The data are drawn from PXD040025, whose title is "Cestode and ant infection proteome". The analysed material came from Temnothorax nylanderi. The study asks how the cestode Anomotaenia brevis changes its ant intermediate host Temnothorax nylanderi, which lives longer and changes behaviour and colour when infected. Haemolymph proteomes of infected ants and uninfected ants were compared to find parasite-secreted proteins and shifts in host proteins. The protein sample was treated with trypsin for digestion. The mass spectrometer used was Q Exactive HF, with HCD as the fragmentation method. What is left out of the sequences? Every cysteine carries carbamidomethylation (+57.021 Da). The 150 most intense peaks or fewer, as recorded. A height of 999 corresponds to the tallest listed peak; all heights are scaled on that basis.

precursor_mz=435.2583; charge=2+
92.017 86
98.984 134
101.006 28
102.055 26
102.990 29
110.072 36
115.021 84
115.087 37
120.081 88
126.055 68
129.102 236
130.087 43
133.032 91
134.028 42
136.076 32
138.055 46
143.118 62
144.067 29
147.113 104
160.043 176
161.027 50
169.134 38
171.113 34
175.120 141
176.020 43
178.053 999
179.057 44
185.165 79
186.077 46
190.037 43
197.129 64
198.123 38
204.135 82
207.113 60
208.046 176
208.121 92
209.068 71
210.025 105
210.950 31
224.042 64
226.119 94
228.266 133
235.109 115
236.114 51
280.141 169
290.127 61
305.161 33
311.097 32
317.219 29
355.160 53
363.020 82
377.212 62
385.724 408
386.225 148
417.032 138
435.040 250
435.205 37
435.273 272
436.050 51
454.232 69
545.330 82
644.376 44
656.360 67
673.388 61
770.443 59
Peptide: VPQEVLGK - secure, 99%
Modifications: none
Calculated monoisotopic mass: 868.5018 Da
Error: +0.3 ppm
Matched intensity: 26%
Bond coverage: 7 of 7
Residues whose order the peaks leave open: none
Assigned peaks: 147.113 y1, 204.135 y2, 317.219 y3, 545.330 y5, 673.388 y6, 770.443 y7, 385.724 y7^2, 197.129 b2, 454.232 b4, 129.102 y1-18, 130.087 y1-17, 656.360 y6-17, 377.212 y7-17^2, 169.134 a2, 355.160 int(PQE), 102.055 Imm-E, 386.225 y7^2 M+1